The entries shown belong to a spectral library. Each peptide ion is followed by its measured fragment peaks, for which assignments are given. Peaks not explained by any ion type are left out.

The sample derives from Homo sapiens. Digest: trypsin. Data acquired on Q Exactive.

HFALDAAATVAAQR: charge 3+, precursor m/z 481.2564
peak(445.251, 100) [y4]
peak(175.119, 78) [y1]
peak(110.072, 56) [H immonium]
peak(374.209, 40) [y3]
peak(655.315, 35) [b6]
peak(544.322, 34) [y5]
peak(285.133, 33) [b2]
peak(645.366, 31) [y6]
peak(101.071, 26) [Q immonium]
peak(242.150, 24) [int VAA]
peak(726.361, 21) [b7]
peak(579.327, 19) [y12++]
peak(226.130, 18) [b4-H2O++]
peak(584.281, 17) [b5]
peak(158.092, 17) [y1-NH3]
peak(338.161, 15) [b3-H2O]
peak(257.139, 14) [a2]
peak(469.255, 14) [b4]
peak(716.399, 12) [y7]
peak(356.172, 12) [b3]
peak(797.389, 12) [b8]
peak(698.383, 11) [y7-H2O]
peak(286.151, 9) [y2-NH3]
peak(112.087, 9) [R-NH3 immonium]
peak(769.426, 8) [y8-H2O]
peak(880.429, 8) [b9-H2O]
peak(303.176, 7) [y2]
peak(627.320, 6) [a6]
peak(357.183, 6) [y3-NH3]
Estimated confidence: 99%

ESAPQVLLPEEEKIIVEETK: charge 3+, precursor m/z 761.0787
peak(722.382, 100) [y12++]
peak(325.187, 46) [int PQV]
peak(1443.757, 43) [y12]
peak(665.373, 36) [y17+++]
peak(248.161, 31) [y2]
peak(438.270, 30) [int PQVL]
peak(778.922, 30) [y13++]
peak(884.997, 25) [y15++]
peak(718.397, 22) [y6]
peak(551.357, 20) [int PQVLL]
peak(835.465, 19) [y14++]
peak(831.478, 19) [y7]
peak(130.084, 17) [y1-NH3]
peak(147.113, 16) [y1]
peak(101.071, 15) [Q immonium]
peak(102.055, 15) [a1]
peak(605.311, 14) [y5]
peak(270.107, 14) [b3-H2O]
peak(594.285, 12) [b6-H2O]
peak(485.185, 12) [int PEEE]
peak(613.281, 11) [int PEEEK]
peak(726.365, 10) [int PEEEKI]
peak(506.244, 10) [y4]
peak(217.082, 9) [b2]
peak(941.006, 9) [y16-NH3++ iso1]
peak(959.566, 9) [y8]
peak(341.218, 8) [int QVL]
peak(356.144, 8) [int PEE]
peak(384.188, 8) [int SAPQ]
peak(1217.653, 8) [y10]
peak(997.542, 7) [y17++]
peak(230.150, 7) [y2-H2O]
peak(495.217, 7) [b5-H2O]
peak(359.193, 6) [y3-H2O]
peak(189.086, 6) [a2]
peak(713.373, 6) [y12-H2O++]
peak(377.202, 5) [y3]
peak(940.023, 5) [y16-H2O++]
peak(940.511, 5) [y16-NH3++]
peak(708.358, 5) [b7-NH3]
peak(1346.692, 4) [y11]
peak(535.808, 4) [y9-H2O++]
peak(488.231, 4) [y4-H2O]
Estimated confidence: 99%

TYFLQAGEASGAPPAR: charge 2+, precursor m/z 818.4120
peak(265.118, 100) [b2]
peak(175.119, 82) [y1]
peak(912.448, 76) [y10]
peak(237.123, 71) [a2]
peak(983.484, 64) [y11]
peak(440.262, 58) [y4]
peak(120.081, 47) [F immonium]
peak(136.076, 44) [Y immonium]
peak(412.185, 35) [b3]
peak(1111.542, 35) [y12]
peak(101.071, 32) [Q immonium]
peak(726.391, 31) [y8]
peak(655.349, 22) [y7]
peak(423.233, 21) [y4-NH3]
peak(568.323, 15) [y6]
peak(389.219, 13) [int FLQ]
peak(1224.619, 11) [y13]
peak(1094.526, 11) [y12-NH3]
peak(112.087, 9) [R-NH3 immonium]
peak(724.370, 9) [b6]
peak(102.056, 8) [E immonium]
peak(158.092, 8) [y1-NH3]
peak(424.225, 8) [int YFL]
Estimated confidence: 99%